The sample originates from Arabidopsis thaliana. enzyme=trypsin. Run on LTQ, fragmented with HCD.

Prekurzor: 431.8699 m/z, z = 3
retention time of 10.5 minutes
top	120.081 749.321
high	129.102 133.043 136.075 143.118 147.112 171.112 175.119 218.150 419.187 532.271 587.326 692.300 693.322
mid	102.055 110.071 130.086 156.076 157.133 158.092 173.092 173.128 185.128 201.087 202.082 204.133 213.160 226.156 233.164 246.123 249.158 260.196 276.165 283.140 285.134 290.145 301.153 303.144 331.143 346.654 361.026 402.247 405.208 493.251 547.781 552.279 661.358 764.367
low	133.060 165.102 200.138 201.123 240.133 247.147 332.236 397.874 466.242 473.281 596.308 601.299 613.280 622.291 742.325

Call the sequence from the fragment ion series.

Precursor m/z = 431.8699, charge = 3+, neutral mass = 1292.588 Da.

y series read C-terminus first; origin at water plus a proton (19.018):
y1 175.119: +156.101 = R
y2 276.165: +101.046 = T
y3 405.208: +129.043 = E
y4 552.279: +147.071 = F
Step from the final y ion to the whole peptide (MH+): 741.32 = unidentified residues

b series read N-terminus first; origin at a proton (1.007):
b2 226.156: +225.149 = possibly K + P
b(n) 613.280: +387.124 = unidentified residues
b(n) 742.325: +129.045 = E

These singly charged ions give only part of the sequence: {225.149}{387.124}EFETR.

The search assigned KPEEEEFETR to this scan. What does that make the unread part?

KP accounts for the 225.149 gap (calc. 225.148).
EEE accounts for the 387.124 gap (calc. 387.128).
Peptide mass: 1292.588 Da (calculated).

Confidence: very high
Annotated peaks: 175.119 y(1)+ +R | 276.165 y(2)+ +T | 405.208 y(3)+ +E | 552.279 y(4)+ +F | 226.156 b(2)+ +KP | 613.280 b(5)+ +EEE | 742.325 b(6)+ +E | 158.092 y(1)-NH3+ | 102.055 imm(E) | 120.081 imm(F)
Another precursor seems to contribute: LGC(cam)IEDR/2 at m/z 431.71, with 171.112 b(2)+ | 290.145 y(2)+ | 331.143 b(3)+ | 419.187 y(3)+ | 532.271 y(4)+ | 692.300 y(5)+ | 749.321 y(6)+